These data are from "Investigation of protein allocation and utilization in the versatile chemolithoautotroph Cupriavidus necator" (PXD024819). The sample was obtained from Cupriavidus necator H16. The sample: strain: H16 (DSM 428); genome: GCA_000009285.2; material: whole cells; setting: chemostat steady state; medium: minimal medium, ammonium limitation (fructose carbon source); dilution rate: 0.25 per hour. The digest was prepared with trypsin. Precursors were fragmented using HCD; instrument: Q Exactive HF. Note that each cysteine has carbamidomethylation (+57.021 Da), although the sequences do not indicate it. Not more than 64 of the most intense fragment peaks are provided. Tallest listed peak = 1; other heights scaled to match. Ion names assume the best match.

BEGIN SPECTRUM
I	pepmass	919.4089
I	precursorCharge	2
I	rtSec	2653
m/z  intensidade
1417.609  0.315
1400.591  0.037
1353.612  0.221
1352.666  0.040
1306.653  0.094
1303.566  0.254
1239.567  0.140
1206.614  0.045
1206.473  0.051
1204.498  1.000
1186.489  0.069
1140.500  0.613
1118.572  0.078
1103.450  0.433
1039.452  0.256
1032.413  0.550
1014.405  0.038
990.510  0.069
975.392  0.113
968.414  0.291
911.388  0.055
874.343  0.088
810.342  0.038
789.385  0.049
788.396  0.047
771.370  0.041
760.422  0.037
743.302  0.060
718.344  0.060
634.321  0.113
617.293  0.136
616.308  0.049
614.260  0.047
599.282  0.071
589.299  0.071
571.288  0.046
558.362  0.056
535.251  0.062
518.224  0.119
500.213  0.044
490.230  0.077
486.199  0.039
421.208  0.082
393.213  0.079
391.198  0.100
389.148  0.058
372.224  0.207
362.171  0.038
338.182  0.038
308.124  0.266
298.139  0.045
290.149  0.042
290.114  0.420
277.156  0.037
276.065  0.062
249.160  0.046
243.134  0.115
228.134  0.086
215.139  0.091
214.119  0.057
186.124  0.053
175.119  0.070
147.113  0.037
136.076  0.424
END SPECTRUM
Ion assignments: {"y1": 175.119, "y2": 338.182, "y4": 614.260, "y5": 743.302, "y6": 874.343, "y7": 975.392, "y8": 1032.413, "y9": 1103.450, "y10": 1204.498, "y11": 1303.566, "y12": 1417.609, "b3": 308.124, "b4": 421.208, "b5": 535.251, "b6": 634.321, "b13": 1353.612, "y6-CH4SO": 810.342, "y7-CH4SO": 911.388, "y8-CH4SO": 968.414, "y8-H2O": 1014.405, "y9-CH4SO": 1039.452, "y10-CH4SO": 1140.500, "y10-H2O": 1186.489, "y11-CH4SO": 1239.567, "y12-NH3": 1400.591, "b3-H2O": 290.114, "b5-NH3": 518.224, "b6-H2O": 616.308, "b6-NH3": 617.293, "b7-NH3": 718.344, "b8-H2O": 788.396, "b8-NH3": 789.385, "a4": 393.213, "int. NV-CO": 186.124, "int. NV": 214.119, "int. LN": 228.134, "int. YL-CO": 249.160, "int. YL": 277.156, "int. YLN": 391.198, "Imm-Y": 136.076}
Match: GSYLNVTAGTMEEM(+15.99)YR [confident]
Mods: oxidation on M14
Molecular formula: C77H120N20O28S2
Share of listed intensity explained: 82%
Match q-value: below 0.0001
Residues whose order the peaks leave open: G1-Y3